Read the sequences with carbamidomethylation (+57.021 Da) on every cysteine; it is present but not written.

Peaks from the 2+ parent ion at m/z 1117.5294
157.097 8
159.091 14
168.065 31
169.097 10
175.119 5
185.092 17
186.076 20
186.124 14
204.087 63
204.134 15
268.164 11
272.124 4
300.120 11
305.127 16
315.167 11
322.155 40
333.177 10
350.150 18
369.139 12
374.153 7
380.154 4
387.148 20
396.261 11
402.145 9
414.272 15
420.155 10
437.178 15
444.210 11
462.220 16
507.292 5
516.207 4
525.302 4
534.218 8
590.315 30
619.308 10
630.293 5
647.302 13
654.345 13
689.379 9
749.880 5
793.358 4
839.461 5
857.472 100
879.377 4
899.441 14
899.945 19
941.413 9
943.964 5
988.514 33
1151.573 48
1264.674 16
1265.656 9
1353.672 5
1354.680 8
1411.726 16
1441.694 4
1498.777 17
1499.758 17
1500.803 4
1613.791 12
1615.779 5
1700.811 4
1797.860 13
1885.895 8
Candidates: {"WYSPSN[Deamidated]SFIYMPAVKEEGK": "confident"}
PTMs: deamidation on N6; Formula: C104H148N22O31S; Mass error: +1.8 ppm; Intensity explained: 68%; Cleavages seen: 15 of 18; Source protein: Alpha-2-macroglobulin (DPMN_107739, A0A9D4K7I7); Residues: 486-504; Taxon: Dreissena polymorpha; Observed mass: 2233.044 Da
Annotated peaks: 157.10 internal SP-CO | 159.09 Imm-W | 169.10 internal PA | 185.09 internal SP | 186.12 y2-H2O | 204.13 y2 | 268.16 internal PAV | 272.12 internal SPS | 300.12 internal PSN[Deamidated] | 315.17 y3-H2O | 322.16 a2 | 333.18 y3 | 350.15 b2 | 387.15 internal SPSN[Deamidated] | 396.26 internal PAVK | 437.18 b3 | 444.21 y4-H2O | 462.22 y4 | 525.30 internal PAVKE | 534.22 internal PSN[Deamidated]SF | 590.32 y5 | 647.30 internal PSN[Deamidated]SFI | 654.35 internal PAVKEE | 689.38 y6 | 749.88 y13++ | 839.46 y8-H2O | 857.47 y8 | 899.44 y16++ | 899.95 y16++ isotope | 988.51 y9 | 1151.57 y10 | 1264.67 y11 | 1411.73 y12 | 1498.78 y13 | 1613.79 y14 | 1700.81 y15 | 1797.86 y16

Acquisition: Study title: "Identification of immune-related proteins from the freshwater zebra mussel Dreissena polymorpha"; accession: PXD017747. The sample material stems from Dreissena polymorpha. The digesting enzyme was trypsin. The mass spectrometer was Q Exactive HF.